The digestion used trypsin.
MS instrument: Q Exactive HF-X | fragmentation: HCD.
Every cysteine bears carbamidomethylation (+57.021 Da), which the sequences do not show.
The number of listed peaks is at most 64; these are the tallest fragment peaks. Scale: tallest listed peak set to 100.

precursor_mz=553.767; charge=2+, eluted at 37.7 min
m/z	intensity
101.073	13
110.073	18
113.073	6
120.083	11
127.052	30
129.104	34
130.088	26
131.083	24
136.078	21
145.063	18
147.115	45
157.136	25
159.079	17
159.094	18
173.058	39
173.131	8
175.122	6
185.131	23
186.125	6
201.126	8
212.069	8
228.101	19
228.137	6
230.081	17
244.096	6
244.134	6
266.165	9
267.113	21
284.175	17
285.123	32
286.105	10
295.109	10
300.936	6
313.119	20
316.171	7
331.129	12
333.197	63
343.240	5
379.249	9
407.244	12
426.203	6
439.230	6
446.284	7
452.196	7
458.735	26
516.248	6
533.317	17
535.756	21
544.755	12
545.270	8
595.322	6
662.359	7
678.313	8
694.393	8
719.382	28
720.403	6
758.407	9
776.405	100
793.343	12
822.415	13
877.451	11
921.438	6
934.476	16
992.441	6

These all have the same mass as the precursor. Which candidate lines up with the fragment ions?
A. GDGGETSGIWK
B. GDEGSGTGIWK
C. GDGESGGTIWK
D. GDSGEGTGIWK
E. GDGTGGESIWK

Pick E, GDGTGGESIWK. The b and y ion matches total 8 for A, 5 for B, 8 for C, 5 for D and 13 for E.

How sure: confident, 99%
Labelled peaks:
mz,ion
129.104,y1-H2O
130.088,y1-NH3
131.083,GT-CO internal
145.063,a2
147.115,y1
159.079,GT internal
159.094,immonium W
173.058,b2
173.131,SI-CO internal
201.126,SI internal
212.069,b3-H2O
230.081,b3
244.096,GGE internal
313.119,b4-H2O
316.171,y2-NH3
331.129,b4
333.197,y2
439.230,y8(2+)
446.284,y3
458.735,y9-H2O(2+)
516.248,y10-H2O(2+)
533.317,y4
662.359,y5
719.382,y6
776.405,y7
877.451,y8
934.476,y9